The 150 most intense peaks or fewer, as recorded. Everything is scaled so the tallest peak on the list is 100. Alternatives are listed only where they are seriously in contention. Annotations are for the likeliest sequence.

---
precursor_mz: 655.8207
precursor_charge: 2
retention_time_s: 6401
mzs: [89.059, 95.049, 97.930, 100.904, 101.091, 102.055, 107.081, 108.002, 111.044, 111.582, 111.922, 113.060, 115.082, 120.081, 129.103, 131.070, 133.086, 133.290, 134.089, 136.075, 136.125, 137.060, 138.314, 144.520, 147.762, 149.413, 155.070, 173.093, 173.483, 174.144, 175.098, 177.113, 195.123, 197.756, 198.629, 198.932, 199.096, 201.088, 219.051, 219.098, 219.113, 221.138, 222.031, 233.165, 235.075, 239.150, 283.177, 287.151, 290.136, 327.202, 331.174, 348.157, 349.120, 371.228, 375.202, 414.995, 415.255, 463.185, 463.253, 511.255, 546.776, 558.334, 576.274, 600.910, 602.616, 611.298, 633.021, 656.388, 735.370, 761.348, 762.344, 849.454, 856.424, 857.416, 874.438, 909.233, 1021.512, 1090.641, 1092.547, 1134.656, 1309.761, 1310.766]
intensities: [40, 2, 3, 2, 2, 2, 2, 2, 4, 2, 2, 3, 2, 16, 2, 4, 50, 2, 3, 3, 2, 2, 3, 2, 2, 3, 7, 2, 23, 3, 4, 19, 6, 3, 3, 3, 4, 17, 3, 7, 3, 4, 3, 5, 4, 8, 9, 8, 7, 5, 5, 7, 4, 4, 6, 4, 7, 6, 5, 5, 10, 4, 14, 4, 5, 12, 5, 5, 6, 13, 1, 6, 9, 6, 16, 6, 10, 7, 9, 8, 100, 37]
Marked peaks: 219.098 y2+ | 290.136 y3+ | 735.370 y7+ | 235.075 b2+ | 348.157 b3+ | 463.185 b4+ | 576.274 b5+ | 761.348 b7+ | 874.438 b8+ | 1021.512 b9+ | 1092.547 b10+ | 201.088 y2-H2O+ | 856.424 b8-H2O+ | 857.416 b8-NH3+ | 102.055 imm. E | 120.081 imm. F | 762.344 b7+ M+1
Leading candidate: SM(ox)LDINALFAEA
P(correct): 99%
Mods: oxidation on M2
Elemental formula: C57H91N13O20S
Theoretical neutral mass: 1309.6224 Da
Error: +3.4 ppm
Explained intensity: 22%
Bond coverage: 8 of 11
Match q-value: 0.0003
Protein: Biogenesis of lysosome-related organelles complex 1 subunit 6 (BLOC1S6, Q9UL45)
Residues: 97-108
Species: Homo sapiens
Precursor neutral mass: 1309.627 Da
Order not fixed by the main ion series: S1-M2, N6-A7, E11-A12

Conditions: The analysed material came from Homo sapiens. Conditions of this sample: run type: fraction series; strain: SK-N-MC expressing HLA-A*02:01; material: cells; health: Ewing sarcoma; treatment: untreated; extract: HLA class I peptides (bb7.2 immunoprecipitation); fraction: 6. No protease was used to prepare these peptides. Spectra were acquired on Orbitrap Fusion.